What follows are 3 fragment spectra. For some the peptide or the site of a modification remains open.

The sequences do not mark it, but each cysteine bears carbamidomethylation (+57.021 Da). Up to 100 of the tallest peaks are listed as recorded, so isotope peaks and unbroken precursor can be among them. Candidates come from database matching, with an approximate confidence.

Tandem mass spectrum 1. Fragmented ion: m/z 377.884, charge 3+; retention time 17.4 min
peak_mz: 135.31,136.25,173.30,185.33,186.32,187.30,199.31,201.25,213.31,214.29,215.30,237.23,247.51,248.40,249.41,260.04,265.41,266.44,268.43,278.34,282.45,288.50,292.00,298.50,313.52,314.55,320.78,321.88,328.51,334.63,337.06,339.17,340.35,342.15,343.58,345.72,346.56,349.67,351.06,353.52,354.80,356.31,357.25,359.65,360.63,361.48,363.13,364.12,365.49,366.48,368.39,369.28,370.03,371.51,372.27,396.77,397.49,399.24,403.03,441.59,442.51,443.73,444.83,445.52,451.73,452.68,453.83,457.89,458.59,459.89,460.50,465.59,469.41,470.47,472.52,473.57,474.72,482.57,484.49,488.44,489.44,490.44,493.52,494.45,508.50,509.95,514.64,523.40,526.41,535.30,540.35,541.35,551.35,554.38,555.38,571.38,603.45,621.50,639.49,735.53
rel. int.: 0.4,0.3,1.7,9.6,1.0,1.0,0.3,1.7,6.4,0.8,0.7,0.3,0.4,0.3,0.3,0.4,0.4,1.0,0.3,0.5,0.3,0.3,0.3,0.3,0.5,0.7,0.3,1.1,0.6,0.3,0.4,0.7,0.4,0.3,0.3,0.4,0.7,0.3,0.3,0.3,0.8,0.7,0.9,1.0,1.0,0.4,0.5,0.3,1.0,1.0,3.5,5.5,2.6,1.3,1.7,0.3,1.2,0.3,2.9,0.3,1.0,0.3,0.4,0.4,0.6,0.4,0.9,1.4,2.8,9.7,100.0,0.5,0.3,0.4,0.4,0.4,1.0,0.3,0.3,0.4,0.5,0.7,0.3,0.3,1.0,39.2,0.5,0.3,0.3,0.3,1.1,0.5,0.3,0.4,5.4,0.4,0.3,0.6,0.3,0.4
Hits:
  LVQSTLSDLR (0.60)
  something else (0.40)
Labelled peaks: 403.03 = y3, 460.50 = y8²⁺, 509.95 = y9²⁺, 213.31 = b2, 185.33 = a2

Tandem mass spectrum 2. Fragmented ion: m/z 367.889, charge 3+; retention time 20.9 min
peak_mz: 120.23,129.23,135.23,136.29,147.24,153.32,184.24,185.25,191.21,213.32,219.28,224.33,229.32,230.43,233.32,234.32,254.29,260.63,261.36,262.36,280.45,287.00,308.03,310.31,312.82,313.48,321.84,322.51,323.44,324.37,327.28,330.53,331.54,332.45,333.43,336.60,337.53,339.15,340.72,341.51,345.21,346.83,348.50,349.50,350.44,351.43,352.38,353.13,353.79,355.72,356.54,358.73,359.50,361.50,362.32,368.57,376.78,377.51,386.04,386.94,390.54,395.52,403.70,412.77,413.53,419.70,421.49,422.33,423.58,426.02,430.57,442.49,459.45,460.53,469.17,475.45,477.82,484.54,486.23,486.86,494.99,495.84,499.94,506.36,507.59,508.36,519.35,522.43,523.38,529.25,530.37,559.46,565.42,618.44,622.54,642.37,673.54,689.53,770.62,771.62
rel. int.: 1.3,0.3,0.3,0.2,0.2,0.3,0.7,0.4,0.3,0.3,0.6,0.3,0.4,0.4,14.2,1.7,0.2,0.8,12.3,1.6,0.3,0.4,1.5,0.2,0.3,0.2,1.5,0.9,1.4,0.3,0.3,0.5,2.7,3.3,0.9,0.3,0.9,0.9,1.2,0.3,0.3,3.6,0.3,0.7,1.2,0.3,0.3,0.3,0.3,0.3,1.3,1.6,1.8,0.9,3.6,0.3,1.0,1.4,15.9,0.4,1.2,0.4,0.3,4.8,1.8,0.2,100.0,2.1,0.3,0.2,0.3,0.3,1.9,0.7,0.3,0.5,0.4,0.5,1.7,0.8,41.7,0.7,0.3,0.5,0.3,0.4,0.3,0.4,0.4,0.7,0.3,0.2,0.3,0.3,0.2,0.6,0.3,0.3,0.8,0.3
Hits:
  EQSLALSILK (0.60)
  something else (0.40)
Labelled peaks: 421.49 = b8²⁺, 412.77 = b8-H2O²⁺

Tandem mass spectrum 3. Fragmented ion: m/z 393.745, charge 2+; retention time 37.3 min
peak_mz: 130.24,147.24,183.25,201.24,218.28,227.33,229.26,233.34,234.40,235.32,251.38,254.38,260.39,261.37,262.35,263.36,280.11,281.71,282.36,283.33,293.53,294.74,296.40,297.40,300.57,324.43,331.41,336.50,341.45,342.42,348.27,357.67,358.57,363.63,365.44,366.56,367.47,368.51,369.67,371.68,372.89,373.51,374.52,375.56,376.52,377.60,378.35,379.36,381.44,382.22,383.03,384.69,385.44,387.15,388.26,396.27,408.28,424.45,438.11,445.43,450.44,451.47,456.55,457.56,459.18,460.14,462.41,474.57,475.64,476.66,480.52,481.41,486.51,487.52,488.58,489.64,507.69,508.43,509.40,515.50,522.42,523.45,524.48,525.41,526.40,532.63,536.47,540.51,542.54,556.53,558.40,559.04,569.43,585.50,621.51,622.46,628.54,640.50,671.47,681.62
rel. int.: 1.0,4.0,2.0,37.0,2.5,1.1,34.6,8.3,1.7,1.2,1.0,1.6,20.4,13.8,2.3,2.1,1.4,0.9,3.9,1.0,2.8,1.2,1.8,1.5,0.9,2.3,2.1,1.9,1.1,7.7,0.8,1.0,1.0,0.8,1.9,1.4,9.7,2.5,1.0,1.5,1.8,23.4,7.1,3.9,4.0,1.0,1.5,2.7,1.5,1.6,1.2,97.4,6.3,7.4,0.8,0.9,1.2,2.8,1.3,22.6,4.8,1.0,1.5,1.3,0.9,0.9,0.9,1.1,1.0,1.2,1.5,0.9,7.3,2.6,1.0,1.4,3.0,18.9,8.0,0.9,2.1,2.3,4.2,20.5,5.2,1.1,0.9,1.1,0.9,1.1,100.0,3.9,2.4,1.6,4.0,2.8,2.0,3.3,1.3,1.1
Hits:
  DILARAK (0.95)
Bond coverage: 4 of 6
Labelled peaks: 147.24 = y1, 218.28 = y2, 445.43 = y4, 558.40 = y5, 229.26 = b2, 342.42 = b3, 569.43 = b5, 640.50 = b6, 324.43 = b3-H2O, 201.24 = a2, 384.69 = parent-H2O²⁺

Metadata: Sample organism: Homo sapiens. Experimental condition: strain: HCT116; material: cells; treatment: anti-FLAG immunoprecipitation (iChIP of p16INK4A locus). The proteins underwent trypsin digestion. Instrument = LTQ Orbitrap Velos; fragmentation = CID. Fragment masses are of low resolution, good to about 0.5 m/z.